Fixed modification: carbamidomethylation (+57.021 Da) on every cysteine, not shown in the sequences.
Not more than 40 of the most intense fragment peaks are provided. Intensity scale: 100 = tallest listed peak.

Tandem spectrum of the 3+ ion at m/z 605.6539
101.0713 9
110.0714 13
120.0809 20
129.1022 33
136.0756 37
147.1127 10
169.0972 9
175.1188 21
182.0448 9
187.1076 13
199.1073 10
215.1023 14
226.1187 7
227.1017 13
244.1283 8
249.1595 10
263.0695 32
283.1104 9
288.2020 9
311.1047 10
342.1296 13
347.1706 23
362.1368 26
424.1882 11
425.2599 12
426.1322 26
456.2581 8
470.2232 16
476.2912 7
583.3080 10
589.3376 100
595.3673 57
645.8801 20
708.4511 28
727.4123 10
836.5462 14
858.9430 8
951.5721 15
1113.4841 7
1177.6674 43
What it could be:
#1 VDM(ox)YLPEDKIGLHLR (almost certain)
Modifications: oxidation on M3 | Molecular formula: C81H131N21O24S | Precursor error: +0.1 ppm | Protein's organism: Mus musculus
Fragment matches:
101.0713 9 n/a
110.0714 13 imm(H)
120.0809 20 n/a
129.1022 33 n/a
136.0756 37 imm(Y)
147.1127 10 n/a
169.0972 9 n/a
175.1188 21 y1
182.0448 9 n/a
187.1076 13 a2
199.1073 10 internal-PE-28
215.1023 14 b2
226.1187 7 n/a
227.1017 13 internal-PE
244.1283 8 internal-DK
249.1595 10 n/a
263.0695 32 internal-DM(ox)
283.1104 9 internal-M(ox)Y-28
288.2020 9 y2
311.1047 10 internal-M(ox)Y
342.1296 13 internal-PED
347.1706 23 n/a
362.1368 26 b3
424.1882 11 internal-M(ox)YL
425.2599 12 y3
426.1322 26 internal-DM(ox)Y
456.2581 8 n/a
470.2232 16 internal-PEDK
476.2912 7 y8^2
583.3080 10 internal-PEDKI
589.3376 100 y10^2
595.3673 57 y5
645.8801 20 y11^2
708.4511 28 y6
727.4123 10 y12^2
836.5462 14 y7
858.9430 8 n/a
951.5721 15 y8
1113.4841 7 n/a
1177.6674 43 y10

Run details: The analysed material came from Mus musculus. Sample details: genotype: wild type; material: intestine; extract: integral membrane fraction (carbonate-extracted); time: adult. The protease used was trypsin.